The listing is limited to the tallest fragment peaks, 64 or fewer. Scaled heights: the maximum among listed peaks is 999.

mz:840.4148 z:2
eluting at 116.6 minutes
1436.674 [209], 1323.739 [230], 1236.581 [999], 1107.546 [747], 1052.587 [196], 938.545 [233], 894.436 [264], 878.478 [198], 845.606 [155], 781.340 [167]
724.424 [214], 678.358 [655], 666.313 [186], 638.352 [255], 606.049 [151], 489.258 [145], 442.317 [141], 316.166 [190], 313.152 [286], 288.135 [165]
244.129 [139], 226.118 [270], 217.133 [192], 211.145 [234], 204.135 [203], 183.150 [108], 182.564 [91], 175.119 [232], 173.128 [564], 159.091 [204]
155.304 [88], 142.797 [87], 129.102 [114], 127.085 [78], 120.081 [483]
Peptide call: GSVSIENDSIFNIER
Conf.: 90%
Other candidates: none in contention
PTMs: none
Formula: C71H114N20O27
Theoretical neutral mass: 1678.8162 Da
Cleavages seen: 6 of 14
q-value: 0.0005
Observed mass: 1678.815 Da
Residues the ladder does not order: G1-V3, S4-I5, N7-D8, S9-I10, F11-E14
Fragment annotation:
- 120.08: F immonium
- 175.12: y(1)+
- 226.12: b(3)-H2O+
- 244.13: b(3)+
- 313.15: b(4)-H2O+
- 678.36: y(5)+
- 878.48: y(7)+
- 1107.55: y(9)+
- 1236.58: y(10)+
- 1436.67: y(12)+

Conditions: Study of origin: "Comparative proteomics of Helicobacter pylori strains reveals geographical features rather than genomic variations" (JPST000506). Recorded for this sample: organism: Helicobacter pylori. Protease: trypsin.